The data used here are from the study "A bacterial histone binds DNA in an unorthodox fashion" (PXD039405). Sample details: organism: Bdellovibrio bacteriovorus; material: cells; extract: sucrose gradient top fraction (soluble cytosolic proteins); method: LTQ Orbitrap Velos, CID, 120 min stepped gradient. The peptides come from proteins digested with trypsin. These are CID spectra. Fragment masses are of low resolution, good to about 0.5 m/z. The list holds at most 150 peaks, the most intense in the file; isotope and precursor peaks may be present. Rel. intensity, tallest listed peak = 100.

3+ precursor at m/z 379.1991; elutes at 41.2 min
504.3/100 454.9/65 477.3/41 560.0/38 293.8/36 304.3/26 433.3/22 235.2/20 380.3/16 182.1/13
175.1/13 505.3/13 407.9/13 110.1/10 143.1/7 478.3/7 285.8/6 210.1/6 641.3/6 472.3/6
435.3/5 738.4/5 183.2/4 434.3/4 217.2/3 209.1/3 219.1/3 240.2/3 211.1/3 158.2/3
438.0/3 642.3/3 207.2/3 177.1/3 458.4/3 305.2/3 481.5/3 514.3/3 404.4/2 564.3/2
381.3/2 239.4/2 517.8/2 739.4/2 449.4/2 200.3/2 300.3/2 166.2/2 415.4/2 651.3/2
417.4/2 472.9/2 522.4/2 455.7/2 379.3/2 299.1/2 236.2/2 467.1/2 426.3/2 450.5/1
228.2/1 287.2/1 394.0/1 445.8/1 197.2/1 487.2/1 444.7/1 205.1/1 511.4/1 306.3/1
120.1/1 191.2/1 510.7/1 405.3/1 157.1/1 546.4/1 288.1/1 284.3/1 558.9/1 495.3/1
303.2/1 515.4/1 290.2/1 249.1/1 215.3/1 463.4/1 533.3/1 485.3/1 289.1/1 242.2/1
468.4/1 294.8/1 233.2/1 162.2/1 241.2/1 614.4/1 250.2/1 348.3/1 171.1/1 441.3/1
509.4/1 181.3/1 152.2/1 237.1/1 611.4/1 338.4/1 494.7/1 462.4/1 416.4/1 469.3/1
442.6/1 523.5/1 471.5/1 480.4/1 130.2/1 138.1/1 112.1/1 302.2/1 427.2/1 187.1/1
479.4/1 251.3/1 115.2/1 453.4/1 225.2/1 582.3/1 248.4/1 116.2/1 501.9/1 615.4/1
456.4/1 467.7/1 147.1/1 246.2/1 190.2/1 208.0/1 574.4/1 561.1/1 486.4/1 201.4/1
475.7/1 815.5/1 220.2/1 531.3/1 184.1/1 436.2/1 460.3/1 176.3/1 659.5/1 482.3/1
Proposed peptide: QVGIPHAEER
Estimated probability: 0.99
Next best: none in contention
Calculated mass: 1134.5782 Da; Error: -2.4 ppm; Explained intensity: 54%
Fragment assignments: immonium H at 110.1, y(1)-NH3 at 158.2, y(1) at 175.1, b(2)-H2O at 210.1, y(3)^2 at 217.2, y(2) at 304.3, b(8)-H2O^2 at 407.9, y(3) at 433.3, y(3) M+1 at 434.3, y(8)^2 at 454.9, b(9)-H2O^2 at 472.3, b(5)-H2O at 477.3, y(4) at 504.3, y(4) M+1 at 505.3, y(5) at 641.3, y(5) M+1 at 642.3, y(6) at 738.4, y(6) M+1 at 739.4